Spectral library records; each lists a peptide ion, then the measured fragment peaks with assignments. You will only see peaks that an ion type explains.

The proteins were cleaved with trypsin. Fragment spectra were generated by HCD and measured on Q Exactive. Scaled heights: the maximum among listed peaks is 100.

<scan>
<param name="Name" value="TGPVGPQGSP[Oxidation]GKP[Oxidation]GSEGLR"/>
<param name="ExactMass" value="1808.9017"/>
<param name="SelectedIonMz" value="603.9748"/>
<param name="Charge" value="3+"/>
<x>127.087 131.081 155.082 159.077 169.134 171.077 175.119 186.124 197.129 226.120 254.151 256.130 283.141 299.172 311.172 327.204 345.226 355.200 366.187 370.172 384.225 394.209 412.220 515.273 551.286 551.620 558.790 570.296 587.299 618.321 642.816 651.328 651.826 690.851 691.349 699.855 719.359 728.366 731.370 777.898 826.423 859.470 916.492 1029.535 1116.565 1173.591 1301.651</x>
<intensity>8 5 16 7 48 4 5 5 11 9 11 21 6 27 3 25 9 6 27 8 7 10 7 14 39 47 4 11 10 9 8 5 7 4 5 53 11 100 91 21 13 4 3 38 5 16 5</intensity>
<annotation>"GP-28 internal" "a2" "GP internal" "b2" "PV-28 internal" "P[Oxidation]G internal" "y1" "GK internal" "PV internal" "PQ internal" "GPV internal" "b3" "GPQ internal" "P[Oxidation]GK internal" "GPVG internal" "a4" "y3" "b4" "y7(2+)" "PQGS internal" "a5" "b5-18" "b5" "y10(2+)" "y17(3+)" "y17(3+)+i" "y11(2+)" "y18(3+)" "y12(2+)" "y6" "y13-17(2+)" "y13(2+)" "y13(2+)+i" "y14-18(2+)" "y14-17(2+)" "y14(2+)" "y15-18(2+)" "y15(2+)" "y7" "y16(2+)" "y17(2+)" "y8" "y9" "y10" "y11" "y12" "y13"</annotation>
</scan>
Match probability: 0.90

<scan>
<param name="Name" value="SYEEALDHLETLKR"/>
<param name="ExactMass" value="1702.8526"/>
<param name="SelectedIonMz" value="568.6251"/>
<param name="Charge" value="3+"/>
<x>136.076 173.092 175.119 185.128 201.087 213.088 223.108 223.155 229.117 231.098 241.082 251.104 251.150 253.094 259.093 265.120 293.114 312.121 314.695 330.130 380.146 416.300 448.769 479.259 506.286 517.346 562.828 598.345 628.382 646.390 662.866 718.384 718.883 727.388 759.474 808.926 1011.569 1124.645</x>
<intensity>18 1 11 1 2 2 100 1 1 4 4 15 2 3 5 2 4 4 2 5 3 2 14 3 7 6 8 19 4 11 22 17 18 35 10 2 9 3</intensity>
<annotation>"imm Y" "EA-28 internal" "y1" "AL internal" "EA internal" "ET-18 internal" "a2" "HL-28 internal" "LD internal" "ET internal" "EE-18 internal" "b2" "HL internal" "DH internal" "EE internal" "YE-28 internal" "YE internal" "EEA-18 internal" "y5-18(2+)" "EEA internal" "b3" "y3" "y7(2+)" "LDHL internal" "y8(2+)" "y4" "y9(2+)" "y10(2+)" "y5-18" "y5" "y11(2+)" "y12-18(2+)" "y12-18(2+)+i" "y12(2+)" "y6" "y13(2+)" "y8" "y9"</annotation>
</scan>
Match probability: 0.99